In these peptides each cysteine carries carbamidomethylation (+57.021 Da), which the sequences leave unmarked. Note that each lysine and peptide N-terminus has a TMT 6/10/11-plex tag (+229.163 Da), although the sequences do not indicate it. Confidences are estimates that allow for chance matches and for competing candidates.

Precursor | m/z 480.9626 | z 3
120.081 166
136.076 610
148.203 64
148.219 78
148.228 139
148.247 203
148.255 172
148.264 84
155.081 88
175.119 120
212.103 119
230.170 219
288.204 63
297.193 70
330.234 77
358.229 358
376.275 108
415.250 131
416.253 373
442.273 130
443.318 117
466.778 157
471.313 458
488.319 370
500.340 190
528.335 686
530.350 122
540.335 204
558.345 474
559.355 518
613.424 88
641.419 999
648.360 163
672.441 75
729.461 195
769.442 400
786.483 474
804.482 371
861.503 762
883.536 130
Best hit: GALSPGGLASLLR (confidence 0.99)
Mods: only the fixed ones | Molecular formula: C61[13C]4H114N17[15N]O18 | Precursor mass error: -0.2 ppm | Explained intensity: 46% | Backbone bonds with an ion: 10 of 12 | Protein match: C4a anaphylatoxin (A0ABI7YU38) | Taxon: Felis catus | Measured neutral mass: 1439.866 Da | Stretches of unproven order: G1-A2, S10-L11
Matched peaks: 155.081 internal-PG, 175.119 y1, 212.103 internal-PGG, 230.170 cleaved tag, 288.204 y2, 330.234 a2, 358.229 b2, 442.273 y9++, 443.318 a3, 471.313 b3, 488.319 y4, 530.350 a4, 540.335 b4-H2O, 558.345 b4, 559.355 y5, 672.441 y6, 729.461 y7, 769.442 b7, 786.483 y8, 883.536 y9

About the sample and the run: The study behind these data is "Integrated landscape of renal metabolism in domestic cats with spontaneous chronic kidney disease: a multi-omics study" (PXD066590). The sample was taken from Felis catus. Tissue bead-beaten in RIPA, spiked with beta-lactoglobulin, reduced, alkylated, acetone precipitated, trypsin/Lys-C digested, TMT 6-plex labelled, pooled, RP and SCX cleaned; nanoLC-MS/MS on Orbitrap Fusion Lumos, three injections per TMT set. Sample conditions: material: kidney medulla. Protease for the digest: trypsin. Measurements were performed with Orbitrap Fusion Lumos as the instrument.